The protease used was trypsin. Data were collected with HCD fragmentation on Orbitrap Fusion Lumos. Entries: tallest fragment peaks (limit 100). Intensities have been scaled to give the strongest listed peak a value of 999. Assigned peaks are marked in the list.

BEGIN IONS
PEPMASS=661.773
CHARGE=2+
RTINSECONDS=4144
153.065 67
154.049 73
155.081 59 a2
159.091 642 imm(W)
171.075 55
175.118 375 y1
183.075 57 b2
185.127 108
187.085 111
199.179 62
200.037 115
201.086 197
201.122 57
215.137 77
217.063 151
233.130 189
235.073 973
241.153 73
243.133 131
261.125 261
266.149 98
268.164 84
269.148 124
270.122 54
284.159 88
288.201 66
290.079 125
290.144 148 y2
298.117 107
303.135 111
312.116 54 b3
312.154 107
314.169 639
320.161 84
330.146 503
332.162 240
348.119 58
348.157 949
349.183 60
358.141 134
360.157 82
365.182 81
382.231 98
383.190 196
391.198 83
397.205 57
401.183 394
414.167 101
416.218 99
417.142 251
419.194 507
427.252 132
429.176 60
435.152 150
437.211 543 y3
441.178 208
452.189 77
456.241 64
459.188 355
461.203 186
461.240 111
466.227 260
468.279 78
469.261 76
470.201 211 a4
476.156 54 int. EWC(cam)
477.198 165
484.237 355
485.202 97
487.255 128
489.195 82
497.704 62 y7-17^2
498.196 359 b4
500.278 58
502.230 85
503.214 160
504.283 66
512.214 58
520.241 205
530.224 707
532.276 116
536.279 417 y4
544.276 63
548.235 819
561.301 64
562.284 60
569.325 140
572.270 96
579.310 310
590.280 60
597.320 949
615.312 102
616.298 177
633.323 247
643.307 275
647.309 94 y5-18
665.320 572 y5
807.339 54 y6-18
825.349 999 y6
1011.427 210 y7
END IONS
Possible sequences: {"(pyro)-QAEWC(cam)EVFDR": 0.99}
Modified residues: cyclisation to pyroglutamate on the N-terminus and carbamidomethylation on C5; Chemical formula: C58H79N15O19S; Backbone bonds with an ion: 8 of 9; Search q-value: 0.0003; Precursor neutral mass: 1321.531 Da; Order not fixed by the main ion series: Q1-A2